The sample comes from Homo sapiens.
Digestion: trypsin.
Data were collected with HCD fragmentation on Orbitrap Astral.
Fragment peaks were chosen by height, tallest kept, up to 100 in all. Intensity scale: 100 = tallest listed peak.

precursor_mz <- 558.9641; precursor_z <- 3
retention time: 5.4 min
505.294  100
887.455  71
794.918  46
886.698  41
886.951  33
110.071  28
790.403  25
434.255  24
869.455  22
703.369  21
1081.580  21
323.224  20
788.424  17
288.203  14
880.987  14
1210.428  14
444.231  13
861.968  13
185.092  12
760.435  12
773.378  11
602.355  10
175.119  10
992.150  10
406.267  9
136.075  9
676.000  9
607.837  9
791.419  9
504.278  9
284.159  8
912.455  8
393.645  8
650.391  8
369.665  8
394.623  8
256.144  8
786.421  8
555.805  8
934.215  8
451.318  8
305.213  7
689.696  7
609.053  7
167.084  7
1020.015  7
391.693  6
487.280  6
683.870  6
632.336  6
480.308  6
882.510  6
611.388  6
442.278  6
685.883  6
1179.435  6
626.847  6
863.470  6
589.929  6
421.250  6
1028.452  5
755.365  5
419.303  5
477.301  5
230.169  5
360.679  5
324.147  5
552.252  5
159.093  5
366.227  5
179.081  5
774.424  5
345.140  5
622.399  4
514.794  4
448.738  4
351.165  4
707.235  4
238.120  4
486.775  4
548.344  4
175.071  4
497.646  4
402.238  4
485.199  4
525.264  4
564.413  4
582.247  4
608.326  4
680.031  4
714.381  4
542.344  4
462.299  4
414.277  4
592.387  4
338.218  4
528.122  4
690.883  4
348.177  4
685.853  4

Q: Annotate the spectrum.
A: {"159.09": "W immonium", "175.12": "y1", "288.20": "y2", "305.21": "tag ion", "345.14": "int. QSE", "434.26": "b1", "444.23": "y8++", "477.30": "a2", "487.28": "b2-H2O", "504.28": "y4", "505.29": "b2", "632.34": "y5", "703.37": "y6", "773.38": "y7-NH3", "788.42": "b4", "790.40": "y7", "869.46": "y8-H2O", "887.46": "y8"}

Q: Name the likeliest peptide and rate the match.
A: [TMTpro]-EAPWPSAQSEIR (0.99)

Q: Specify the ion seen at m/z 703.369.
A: m/z 703.369 is assigned as y6, that is, the last 6 residues (AQSEIR), charge 1+.

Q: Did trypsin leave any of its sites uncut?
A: None present.